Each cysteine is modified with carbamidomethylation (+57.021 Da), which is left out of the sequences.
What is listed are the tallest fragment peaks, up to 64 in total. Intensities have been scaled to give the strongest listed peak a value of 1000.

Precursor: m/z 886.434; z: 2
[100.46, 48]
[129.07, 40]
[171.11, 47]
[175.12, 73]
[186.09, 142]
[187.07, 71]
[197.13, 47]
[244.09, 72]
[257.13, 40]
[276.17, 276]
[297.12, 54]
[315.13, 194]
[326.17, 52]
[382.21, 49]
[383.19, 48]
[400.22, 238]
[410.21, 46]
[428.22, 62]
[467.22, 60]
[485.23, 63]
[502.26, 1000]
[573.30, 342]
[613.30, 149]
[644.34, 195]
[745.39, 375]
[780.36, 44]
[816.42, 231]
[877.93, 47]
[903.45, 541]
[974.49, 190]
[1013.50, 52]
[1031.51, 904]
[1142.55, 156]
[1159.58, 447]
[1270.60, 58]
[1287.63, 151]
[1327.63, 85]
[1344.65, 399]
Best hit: AGEGLGQQGASATAAPETR (confidence 0.99)
PTMs: none
Calculated mass: 1770.8497 Da
Matched intensity: 97%
Backbone bonds with an ion: 15 of 18
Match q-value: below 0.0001
Measured neutral mass: 1770.853 Da
Labelled peaks: {"502.26": "y4", "1031.51": "y11", "903.45": "y9", "1159.58": "y12", "1344.65": "y14", "745.39": "y7", "573.30": "y5", "276.17": "y2", "400.22": "a5", "816.42": "y8", "644.34": "y6", "315.13": "b4", "974.49": "y10", "1142.55": "y12-NH3", "1287.63": "y13", "613.30": "b7", "186.09": "GQ internal", "1327.63": "y14-NH3", "175.12": "y1", "244.09": "GEG internal", "187.07": "GE internal", "485.23": "b6", "428.22": "b5", "467.22": "b6-H2O", "1270.60": "b15", "297.12": "b4-H2O", "1013.50": "y11-H2O", "171.11": "GL internal", "877.93": "p-NH3++", "410.21": "b5-H2O", "780.36": "b9-H2O", "257.13": "QQ internal", "129.07": "b2"}

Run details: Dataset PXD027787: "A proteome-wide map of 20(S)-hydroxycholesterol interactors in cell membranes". The sample comes from Mus musculus. Experimental condition: strain: NIH3T3; material: cell lysate; extract: biotinylated 20(S)-hydroxycholesterol probe pulldown. The digestion used trypsin. Dissociation method: HCD.